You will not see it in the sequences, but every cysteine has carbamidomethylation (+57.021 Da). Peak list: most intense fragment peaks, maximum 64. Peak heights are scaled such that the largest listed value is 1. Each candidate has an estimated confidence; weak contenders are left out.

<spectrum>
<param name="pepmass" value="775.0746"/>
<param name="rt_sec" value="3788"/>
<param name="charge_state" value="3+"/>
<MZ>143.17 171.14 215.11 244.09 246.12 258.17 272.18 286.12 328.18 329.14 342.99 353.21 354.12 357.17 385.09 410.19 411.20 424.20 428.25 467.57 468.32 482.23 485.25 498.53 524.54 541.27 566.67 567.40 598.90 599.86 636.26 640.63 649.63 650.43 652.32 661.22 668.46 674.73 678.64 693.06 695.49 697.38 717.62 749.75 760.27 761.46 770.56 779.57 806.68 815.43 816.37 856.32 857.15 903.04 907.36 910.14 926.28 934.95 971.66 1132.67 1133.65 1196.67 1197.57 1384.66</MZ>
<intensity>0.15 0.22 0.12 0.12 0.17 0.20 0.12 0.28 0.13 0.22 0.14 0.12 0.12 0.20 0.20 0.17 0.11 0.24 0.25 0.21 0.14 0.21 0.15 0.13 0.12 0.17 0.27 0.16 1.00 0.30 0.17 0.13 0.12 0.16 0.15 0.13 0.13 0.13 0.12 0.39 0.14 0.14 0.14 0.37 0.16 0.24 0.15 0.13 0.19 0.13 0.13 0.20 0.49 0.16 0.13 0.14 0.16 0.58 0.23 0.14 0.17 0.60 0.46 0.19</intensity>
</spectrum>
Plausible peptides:
1. VADGLGVTIISTPQGVM(ox)ADHVAR - 99%
Modifications: oxidation on M17; Precursor error: +0.8 ppm; Source protein: Small ribosomal subunit protein uS8 (rpsH, A0A1S1PAI5); Protein positions: 96-118; Taxon: Methylorubrum extorquens; Measured neutral mass: 2322.202 Da; Order taken from the database: V1-A2, G6-V7, T8-I9, P13-V16, M17-D19, H20-V21, A22-R23
Fragment matches:
ion	m/z
a2	143.17
b2	171.14
y2	246.12
a3	258.17
b3	286.12
y3-NH3	328.18
a5	428.25
y4	482.23
a6	485.25
y11++	598.90
y12++	649.63
y19+++	661.22
y13++	693.06
y14++	749.75
y7	815.43
y16++	856.32
y18++	934.95
y11	1196.67
y11 13C	1197.57
y13	1384.66

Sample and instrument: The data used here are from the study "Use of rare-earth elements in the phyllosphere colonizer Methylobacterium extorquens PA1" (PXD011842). Organism(s): Methylorubrum extorquens PA1. Proteolysis: trypsin. The mass spectrometer used was Orbitrap Fusion, with HCD as the fragmentation method. Expect fragment mass errors of up to 0.5 m/z.